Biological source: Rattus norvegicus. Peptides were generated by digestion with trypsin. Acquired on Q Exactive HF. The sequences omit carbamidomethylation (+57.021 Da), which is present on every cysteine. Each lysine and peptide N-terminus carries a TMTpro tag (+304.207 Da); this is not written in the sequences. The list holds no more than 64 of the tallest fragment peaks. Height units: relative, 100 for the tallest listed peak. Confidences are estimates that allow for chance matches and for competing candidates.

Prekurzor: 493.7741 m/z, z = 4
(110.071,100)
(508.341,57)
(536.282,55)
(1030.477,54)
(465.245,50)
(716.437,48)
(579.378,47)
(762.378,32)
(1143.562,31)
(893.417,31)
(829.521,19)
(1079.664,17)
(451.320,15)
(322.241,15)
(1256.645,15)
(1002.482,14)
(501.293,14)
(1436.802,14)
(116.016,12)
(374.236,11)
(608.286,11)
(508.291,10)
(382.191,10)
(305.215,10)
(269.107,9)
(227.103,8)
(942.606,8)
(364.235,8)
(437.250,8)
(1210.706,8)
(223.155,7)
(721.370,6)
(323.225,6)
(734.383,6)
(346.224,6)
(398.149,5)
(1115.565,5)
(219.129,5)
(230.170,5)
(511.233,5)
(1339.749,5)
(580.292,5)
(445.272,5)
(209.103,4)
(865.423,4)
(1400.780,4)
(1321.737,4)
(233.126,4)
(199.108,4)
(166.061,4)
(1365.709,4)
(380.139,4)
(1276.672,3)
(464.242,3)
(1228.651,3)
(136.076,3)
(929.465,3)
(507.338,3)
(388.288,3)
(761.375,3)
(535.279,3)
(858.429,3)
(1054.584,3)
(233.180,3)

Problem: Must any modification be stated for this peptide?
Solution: Modifications to report: none.

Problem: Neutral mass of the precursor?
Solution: (m/z − 1.00728) × 4 = 1971.067 Da.

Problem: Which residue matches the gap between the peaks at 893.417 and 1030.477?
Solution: Taking the difference yields 137.060, in agreement with histidine (H), residue mass 137.059.

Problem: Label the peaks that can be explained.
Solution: y1 451.320; y2 508.341; y3 579.378; y4 716.437; y5 829.521; y6 942.606; y7 1079.664; y8 1210.706; y9 1339.749; y10 1436.802; b1 465.245; b2 536.282; b4 762.378; b5 893.417; b6 1030.477; b7 1143.562; b8 1256.645; y9-H2O 1321.737; a1 437.250; a2 508.291; a4 734.383; a5 865.423; a6 1002.482; a7 1115.565; a8 1228.651; PE-CO internal 199.108; HA internal 209.103; PE internal 227.103; MH internal 269.107; HLI internal 364.235; EMH-H2O internal 380.139; MHL internal 382.191; EMH internal 398.149; HLIH internal 501.293; EMHL internal 511.233; PEMHL internal 608.286; PEMHLI internal 721.370; imm(H) 110.071; cleaved tag 305.215

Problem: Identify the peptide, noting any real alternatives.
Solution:
1. CAPEMHLIHAGK [0.99]